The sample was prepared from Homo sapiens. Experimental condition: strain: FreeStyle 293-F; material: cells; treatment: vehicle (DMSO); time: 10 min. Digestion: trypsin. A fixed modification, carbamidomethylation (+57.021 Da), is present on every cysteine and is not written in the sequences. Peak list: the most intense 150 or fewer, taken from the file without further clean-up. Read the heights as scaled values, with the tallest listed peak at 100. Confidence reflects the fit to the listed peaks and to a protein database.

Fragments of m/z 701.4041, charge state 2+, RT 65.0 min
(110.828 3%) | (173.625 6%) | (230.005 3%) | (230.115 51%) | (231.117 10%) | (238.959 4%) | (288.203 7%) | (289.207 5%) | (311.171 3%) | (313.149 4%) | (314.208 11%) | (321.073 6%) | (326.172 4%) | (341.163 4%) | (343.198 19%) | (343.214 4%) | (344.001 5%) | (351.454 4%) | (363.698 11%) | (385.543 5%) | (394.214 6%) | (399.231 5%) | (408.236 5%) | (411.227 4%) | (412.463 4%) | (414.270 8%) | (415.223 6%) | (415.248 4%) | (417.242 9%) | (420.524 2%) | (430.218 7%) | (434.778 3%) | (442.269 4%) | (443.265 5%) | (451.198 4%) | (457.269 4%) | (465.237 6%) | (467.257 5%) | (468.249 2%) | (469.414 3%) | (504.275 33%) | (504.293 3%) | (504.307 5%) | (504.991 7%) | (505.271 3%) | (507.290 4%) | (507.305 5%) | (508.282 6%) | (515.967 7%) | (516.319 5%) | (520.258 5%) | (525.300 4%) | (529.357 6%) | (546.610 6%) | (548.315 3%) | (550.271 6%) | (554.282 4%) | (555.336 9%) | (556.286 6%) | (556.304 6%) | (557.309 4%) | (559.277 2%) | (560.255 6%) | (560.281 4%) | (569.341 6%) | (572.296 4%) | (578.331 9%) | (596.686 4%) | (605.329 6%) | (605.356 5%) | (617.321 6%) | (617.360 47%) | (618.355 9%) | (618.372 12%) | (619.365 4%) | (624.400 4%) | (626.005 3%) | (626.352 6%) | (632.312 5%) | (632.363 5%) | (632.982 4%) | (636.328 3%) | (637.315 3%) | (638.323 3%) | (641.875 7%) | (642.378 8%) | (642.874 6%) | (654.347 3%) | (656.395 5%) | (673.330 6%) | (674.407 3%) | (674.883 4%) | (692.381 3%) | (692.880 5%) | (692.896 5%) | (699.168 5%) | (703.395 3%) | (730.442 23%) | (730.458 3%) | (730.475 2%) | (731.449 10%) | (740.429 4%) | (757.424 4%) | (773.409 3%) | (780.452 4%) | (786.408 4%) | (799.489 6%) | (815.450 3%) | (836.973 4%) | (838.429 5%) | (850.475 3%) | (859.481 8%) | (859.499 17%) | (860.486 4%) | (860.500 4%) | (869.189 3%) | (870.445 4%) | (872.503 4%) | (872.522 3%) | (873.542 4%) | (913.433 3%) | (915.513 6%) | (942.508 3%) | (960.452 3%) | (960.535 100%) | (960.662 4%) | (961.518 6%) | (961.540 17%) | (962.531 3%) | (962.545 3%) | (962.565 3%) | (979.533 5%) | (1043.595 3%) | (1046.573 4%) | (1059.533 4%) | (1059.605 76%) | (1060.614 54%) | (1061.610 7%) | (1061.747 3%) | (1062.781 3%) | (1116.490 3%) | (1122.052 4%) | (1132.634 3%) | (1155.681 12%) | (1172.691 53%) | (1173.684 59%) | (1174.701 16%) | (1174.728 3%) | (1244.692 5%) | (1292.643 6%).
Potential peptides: {"TQIVTEIISEIR": 0.99}
Modifications: none | Precursor error: +4.4 ppm | Share of listed intensity explained: 51% | Protein match: Condensin complex subunit 3 (NCAPG, Q9BPX3) | Measured neutral mass: 1400.794 Da
Fragment annotation:
b2: 230.115
b2 iso1: 231.117
y2: 288.203
IVT internal: 314.208
b3-NH3: 326.172
b3: 343.198
y3-H2O: 399.231
a4: 414.270
y3: 417.242
b4: 442.269
TEII internal: 457.269
y4: 504.275
b5-H2O: 525.300
y10-NH3++: 578.331
y5: 617.360
y11-H2O++: 641.875
y11-H2O++ iso1: 642.378
y11-H2O++ iso2: 642.874
b6-H2O: 654.347
precursor-NH3++: 692.880
y6: 730.442
y6 iso1: 731.449
y7: 859.481
y7 iso1: 860.486
y8-H2O: 942.508
y8: 960.535
y8 iso1: 961.540
y8 iso2: 962.545
y9: 1059.605
y9 iso1: 1060.614
y9 iso2: 1061.610
y10-NH3: 1155.681
y10: 1172.691